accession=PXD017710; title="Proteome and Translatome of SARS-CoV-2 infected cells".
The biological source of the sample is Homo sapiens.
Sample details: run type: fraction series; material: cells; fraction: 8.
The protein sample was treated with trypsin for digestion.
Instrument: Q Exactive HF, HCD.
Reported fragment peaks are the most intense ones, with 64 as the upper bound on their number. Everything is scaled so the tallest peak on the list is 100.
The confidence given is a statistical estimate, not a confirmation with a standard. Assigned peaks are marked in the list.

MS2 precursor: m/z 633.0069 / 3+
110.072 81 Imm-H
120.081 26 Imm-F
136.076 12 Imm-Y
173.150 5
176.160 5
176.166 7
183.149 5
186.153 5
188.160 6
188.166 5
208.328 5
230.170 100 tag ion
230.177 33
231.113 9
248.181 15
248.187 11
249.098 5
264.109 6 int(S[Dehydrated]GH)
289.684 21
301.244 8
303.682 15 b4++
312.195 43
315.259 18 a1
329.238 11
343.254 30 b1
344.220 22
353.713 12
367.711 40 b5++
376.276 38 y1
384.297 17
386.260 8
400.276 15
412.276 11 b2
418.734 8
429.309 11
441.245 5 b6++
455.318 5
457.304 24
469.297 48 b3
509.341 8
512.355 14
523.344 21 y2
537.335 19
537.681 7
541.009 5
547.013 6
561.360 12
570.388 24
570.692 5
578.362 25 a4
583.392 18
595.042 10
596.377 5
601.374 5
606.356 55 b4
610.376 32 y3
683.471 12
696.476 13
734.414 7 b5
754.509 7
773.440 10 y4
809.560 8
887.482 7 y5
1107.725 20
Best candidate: [TMT6plex]-LS[Dehydrated]GHQFENYSFK[TMT6plex] (90%)
Modifications: a TMT 6/10/11-plex tag on the N-terminus, dehydration on S2 and a TMT 6/10/11-plex tag on K12
Elemental formula: C83[13C]8H131N19[15N]2O23
Calculated monoisotopic mass: 1895.9936 Da
Mass error: +2.8 ppm
Intensity explained: 53%
Cleavages seen: 11 of 11
Precursor neutral mass: 1895.999 Da